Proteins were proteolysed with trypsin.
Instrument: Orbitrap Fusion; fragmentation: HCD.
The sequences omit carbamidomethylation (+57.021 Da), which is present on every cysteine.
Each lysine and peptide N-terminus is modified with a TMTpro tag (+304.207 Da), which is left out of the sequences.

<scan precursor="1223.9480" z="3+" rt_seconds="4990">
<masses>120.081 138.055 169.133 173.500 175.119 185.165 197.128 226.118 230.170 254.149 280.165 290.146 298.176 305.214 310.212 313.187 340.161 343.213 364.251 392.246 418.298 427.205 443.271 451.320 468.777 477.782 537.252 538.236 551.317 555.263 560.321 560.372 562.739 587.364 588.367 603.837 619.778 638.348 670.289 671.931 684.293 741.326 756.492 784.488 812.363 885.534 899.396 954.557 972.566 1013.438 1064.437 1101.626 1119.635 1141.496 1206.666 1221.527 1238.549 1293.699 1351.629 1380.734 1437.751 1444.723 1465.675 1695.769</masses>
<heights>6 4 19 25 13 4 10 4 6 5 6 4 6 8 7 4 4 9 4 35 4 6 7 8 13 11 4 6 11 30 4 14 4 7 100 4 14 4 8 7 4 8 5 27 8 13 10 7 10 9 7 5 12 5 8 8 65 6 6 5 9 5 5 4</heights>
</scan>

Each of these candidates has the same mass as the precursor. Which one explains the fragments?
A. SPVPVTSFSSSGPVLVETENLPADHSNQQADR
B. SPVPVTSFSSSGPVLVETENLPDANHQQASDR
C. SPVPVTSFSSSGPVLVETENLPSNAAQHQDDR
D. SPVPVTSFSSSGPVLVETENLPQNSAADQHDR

Choice D, SPVPVTSFSSSGPVLVETENLPQNSAADQHDR.

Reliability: 99%
Peak labels: 588.367 (b3), 1238.549 (y11), 392.246 (b1), 555.263 (y4), 784.488 (b5), 169.133 (int. PV-CO), 619.778 (y11++), 560.372 (a3), 885.534 (b6), 175.119 (y1), 1119.635 (b8), 972.566 (b7), 197.128 (int. PV), 899.396 (y8), 1437.751 (b12), 1013.438 (y9), 741.326 (y6), 1221.527 (y11-NH3), 1206.666 (b9), 305.214 (cleaved tag), 812.363 (y7), 670.289 (y5), 310.212 (int. PVL), 954.557 (b7-H2O), 1293.699 (b10), 280.165 (int. PVT-H2O), 1351.629 (y12), 298.176 (int. PVT), 120.081 (immonium F), 538.236 (y4-NH3), 427.205 (y3), 756.492 (a5), 1465.675 (y13), 1101.626 (b8-H2O), 1141.496 (y10), 254.149 (int. GPV), 1380.734 (b11), 290.146 (y2), 226.118 (int. PQ), 1695.769 (y15), 364.251 (a1), 537.252 (y4-H2O), 340.161 (int. PQN), 562.739 (y10-NH3++)